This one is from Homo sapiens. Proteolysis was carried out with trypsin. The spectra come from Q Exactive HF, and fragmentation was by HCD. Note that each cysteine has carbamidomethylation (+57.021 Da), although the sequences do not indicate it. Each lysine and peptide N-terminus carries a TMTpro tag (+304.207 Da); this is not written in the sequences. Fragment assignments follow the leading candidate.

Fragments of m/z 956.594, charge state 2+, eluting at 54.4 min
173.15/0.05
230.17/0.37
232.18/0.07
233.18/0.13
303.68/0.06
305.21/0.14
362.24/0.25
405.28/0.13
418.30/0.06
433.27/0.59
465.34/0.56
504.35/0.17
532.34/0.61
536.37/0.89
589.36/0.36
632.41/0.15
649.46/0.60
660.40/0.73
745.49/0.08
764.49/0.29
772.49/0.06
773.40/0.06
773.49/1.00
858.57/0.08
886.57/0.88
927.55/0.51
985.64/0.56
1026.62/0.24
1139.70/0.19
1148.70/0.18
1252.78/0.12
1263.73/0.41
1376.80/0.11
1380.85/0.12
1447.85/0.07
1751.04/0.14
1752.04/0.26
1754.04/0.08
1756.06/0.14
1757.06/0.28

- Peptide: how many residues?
  13 residues in total.

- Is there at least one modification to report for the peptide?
  Modifications to report: none.

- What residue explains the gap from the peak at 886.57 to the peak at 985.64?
  Gap of 99.07 observed, consistent with residue mass 99.07 for valine (V).

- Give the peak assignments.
  927.55 y5; 1026.62 y6; 1139.70 y7; 1252.78 y8; 1380.85 y10; 362.24 b1; 433.27 b2; 532.34 b3; 589.36 b4; 660.40 b5; 773.49 b6; 886.57 b7; 985.64 b8; 405.28 a2; 504.35 a3; 632.41 a5; 745.49 a6; 858.57 a7; 305.21 whole tag

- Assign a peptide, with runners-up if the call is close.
  GAVGALLVFDLTK
Confidence: 0.99

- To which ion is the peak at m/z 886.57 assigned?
  m/z: 886.57 | Ion: b7 | Description: the first 7 residues (GAVGALL), charge 1+

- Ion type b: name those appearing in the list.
  b1, b2, b3, b4, b5, b6, b7 and b8.

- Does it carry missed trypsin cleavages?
  Zero missed sites.